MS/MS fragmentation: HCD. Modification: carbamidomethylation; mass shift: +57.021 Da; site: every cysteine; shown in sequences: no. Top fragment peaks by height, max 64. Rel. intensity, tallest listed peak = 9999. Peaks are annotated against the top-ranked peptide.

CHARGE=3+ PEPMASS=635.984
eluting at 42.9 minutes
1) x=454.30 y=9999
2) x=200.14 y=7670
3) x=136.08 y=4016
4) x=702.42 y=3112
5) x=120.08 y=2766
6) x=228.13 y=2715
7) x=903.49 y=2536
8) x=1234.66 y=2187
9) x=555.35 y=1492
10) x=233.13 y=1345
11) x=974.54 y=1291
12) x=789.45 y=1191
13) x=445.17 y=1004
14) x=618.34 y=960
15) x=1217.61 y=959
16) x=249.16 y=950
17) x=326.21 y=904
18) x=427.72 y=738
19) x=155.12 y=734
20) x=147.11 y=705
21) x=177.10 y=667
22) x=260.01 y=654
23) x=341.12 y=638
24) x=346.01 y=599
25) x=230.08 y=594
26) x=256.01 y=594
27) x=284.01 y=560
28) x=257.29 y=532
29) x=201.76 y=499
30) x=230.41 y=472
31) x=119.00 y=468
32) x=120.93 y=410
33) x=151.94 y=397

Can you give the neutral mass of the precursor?
1904.930 Da, i.e. (m/z − 1.00728) × 3.

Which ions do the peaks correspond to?
y1+ +K (147.11) | y4+ +PPI (454.30) | y5+ +T (555.35) | y6+ +F (702.42) | y7+ +S (789.45) | y8+ +N (903.49) | y9+ +A (974.54) | y11+ +PY (1234.66) | b2+ +NI (228.13) | y11-NH3+ (1217.61) | a2+ (200.14) | int. DN (230.08) | int. DNNT (445.17) | F immonium (120.08) | Y immonium (136.08)

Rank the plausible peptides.
NIDNNTPYANSFTPPIK 0.99

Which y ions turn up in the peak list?
y1, y4, y5, y6, y7, y8, y9 and y11.

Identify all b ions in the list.
b2.